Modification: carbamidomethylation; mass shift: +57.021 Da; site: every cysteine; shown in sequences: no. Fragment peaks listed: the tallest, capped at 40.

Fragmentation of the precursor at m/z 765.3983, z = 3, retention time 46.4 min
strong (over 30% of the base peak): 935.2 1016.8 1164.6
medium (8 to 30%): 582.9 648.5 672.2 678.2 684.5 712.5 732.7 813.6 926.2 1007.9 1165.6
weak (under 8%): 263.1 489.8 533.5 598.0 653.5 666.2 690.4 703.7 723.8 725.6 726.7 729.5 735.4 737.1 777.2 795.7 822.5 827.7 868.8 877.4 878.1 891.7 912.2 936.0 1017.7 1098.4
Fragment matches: 725.6 is y7 | 822.5 is y8 +P | 489.8 is y9++ +R | 533.5 is y10++ +S | 598.0 is y11++ +E | 648.5 is y12++ +T | 712.5 is y13++ +Q | 813.6 is y15++ +TT | 877.4 is y16++ +Q | 935.2 is y17++ +S(+27.99) | 1016.8 is y18++ +Y | 678.2 is y18+++ | 1098.4 is y19++ +Y | 732.7 is y19+++ | 263.1 is b2 +VY | 737.1 is b12++ | 891.7 is b15++ +PLV | 926.2 is y17-H2O++ | 672.2 is y18-H2O+++ | 1007.9 is y18-H2O++ or y18-NH3++
Peptide matches:
1. VYYS(+27.99)QTTQTESRPLVAPGIR (confidence 70%)
2. VYYSQTT(+27.99)QTESRPLVAPGIR (confidence 15%)
3. none of these (confidence 15%)
Observed mass: 2293.173 Da

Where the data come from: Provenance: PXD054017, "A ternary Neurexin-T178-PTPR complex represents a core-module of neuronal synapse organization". The study's record names Mus musculus and Rattus norvegicus. The digest was prepared with trypsin. Fragments were measured at unit resolution, so match them within 0.5 m/z.